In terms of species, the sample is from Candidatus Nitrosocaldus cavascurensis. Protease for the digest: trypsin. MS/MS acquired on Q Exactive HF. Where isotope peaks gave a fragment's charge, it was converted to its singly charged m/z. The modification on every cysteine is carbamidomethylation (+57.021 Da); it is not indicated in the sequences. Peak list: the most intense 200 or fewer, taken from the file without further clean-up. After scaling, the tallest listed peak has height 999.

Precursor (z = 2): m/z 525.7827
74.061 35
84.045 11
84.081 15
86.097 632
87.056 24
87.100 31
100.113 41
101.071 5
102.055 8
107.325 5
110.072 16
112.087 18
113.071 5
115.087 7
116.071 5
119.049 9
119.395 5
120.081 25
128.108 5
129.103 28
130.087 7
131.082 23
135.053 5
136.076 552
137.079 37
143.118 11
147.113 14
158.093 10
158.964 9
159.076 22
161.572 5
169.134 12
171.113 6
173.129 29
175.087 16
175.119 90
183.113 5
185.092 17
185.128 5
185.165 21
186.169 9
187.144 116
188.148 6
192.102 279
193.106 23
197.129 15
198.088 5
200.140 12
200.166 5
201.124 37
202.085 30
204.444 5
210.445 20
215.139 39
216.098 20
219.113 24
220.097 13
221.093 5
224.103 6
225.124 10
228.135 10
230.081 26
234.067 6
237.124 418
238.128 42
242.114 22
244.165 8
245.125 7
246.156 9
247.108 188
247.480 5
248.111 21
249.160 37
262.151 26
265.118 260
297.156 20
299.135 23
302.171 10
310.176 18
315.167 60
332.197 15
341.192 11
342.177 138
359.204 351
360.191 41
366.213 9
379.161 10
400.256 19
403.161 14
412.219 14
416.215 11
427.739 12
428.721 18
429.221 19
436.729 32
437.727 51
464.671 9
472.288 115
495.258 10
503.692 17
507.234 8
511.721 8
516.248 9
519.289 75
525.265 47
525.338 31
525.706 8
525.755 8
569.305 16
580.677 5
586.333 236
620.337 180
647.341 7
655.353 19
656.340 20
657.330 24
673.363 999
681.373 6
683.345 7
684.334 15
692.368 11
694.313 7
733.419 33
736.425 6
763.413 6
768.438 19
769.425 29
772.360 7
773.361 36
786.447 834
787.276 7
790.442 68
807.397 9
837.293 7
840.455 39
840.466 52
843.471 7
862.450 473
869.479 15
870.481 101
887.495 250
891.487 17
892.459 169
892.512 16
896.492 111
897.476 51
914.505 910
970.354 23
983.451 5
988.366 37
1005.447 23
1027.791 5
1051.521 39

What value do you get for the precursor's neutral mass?
A neutral mass of 1049.551 Da follows from (m/z − 1.00728) × 2.

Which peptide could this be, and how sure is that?
YTISNIPSR (prob. 0.99)

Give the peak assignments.
74.06 [imm T], 86.10 [imm L/I], 87.06 [imm N], 87.10 [imm L/I M+1], 112.09 [imm R-NH3], 136.08 [imm Y], 137.08 [imm Y M+1], 158.09 [y1-NH3], 173.13 [int IS-CO], 175.12 [y1], 183.11 [int IS-H2O], 185.09 [int PS], 187.14 [int TI-CO], 188.15 [int TI-CO M+1], 197.13 [int TI-H2O], 201.12 [int IS], 215.14 [int TI], 228.14 [y4-NH3++], 237.12 [a2], 238.13 [a2 M+1], 245.13 [y2-NH3], 247.11 [b2-H2O], 248.11 [b2-H2O M+1], 262.15 [y2], 265.12 [b2], 297.16 [int ISN-H2O], 302.17 [int TIS], 315.17 [int ISN], 341.19 [y3-H2O], 342.18 [y3-NH3], 359.20 [y3], 360.19 [b3-H2O], 412.22 [int SNIP], 416.22 [int TISN], 472.29 [y4], 569.31 [y5-NH3], 586.33 [y5], 655.35 [y6-H2O], 656.34 [y6-NH3], 673.36 [y6], 692.37 [b6], 768.44 [y7-H2O], 769.43 [y7-NH3], 786.45 [y7], 869.48 [y8-H2O], 887.50 [y8]